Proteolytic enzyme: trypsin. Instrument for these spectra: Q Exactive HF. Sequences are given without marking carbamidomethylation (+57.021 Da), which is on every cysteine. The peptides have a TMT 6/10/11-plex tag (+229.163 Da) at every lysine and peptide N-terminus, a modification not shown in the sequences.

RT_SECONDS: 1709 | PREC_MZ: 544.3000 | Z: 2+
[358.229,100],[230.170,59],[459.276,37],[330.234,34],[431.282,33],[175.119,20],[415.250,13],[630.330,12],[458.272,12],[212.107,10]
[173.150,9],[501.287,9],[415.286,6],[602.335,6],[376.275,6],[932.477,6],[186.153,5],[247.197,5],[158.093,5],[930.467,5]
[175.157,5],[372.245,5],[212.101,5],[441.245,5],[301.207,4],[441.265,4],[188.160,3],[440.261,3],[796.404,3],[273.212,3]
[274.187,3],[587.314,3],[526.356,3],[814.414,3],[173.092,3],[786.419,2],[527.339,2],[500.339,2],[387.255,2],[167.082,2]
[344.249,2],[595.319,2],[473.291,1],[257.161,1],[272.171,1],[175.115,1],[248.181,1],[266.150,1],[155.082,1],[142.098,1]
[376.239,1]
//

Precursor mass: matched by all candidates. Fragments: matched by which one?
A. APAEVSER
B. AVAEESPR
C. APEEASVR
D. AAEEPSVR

AAEEPSVR, labeled D.

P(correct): 99%
Identified fragments: 158.093 -> y1-NH3, 175.119 -> y1, 230.170 -> intact tag, 257.161 -> y2-NH3, 273.212 -> a1, 274.187 -> y2, 301.207 -> b1, 344.249 -> a2, 372.245 -> b2, 440.261 -> y4-H2O, 441.245 -> y4-NH3, 458.272 -> y4, 473.291 -> a3, 501.287 -> b3, 587.314 -> y5, 602.335 -> a4, 630.330 -> b4, 786.419 -> a6, 796.404 -> b6-H2O, 814.414 -> b6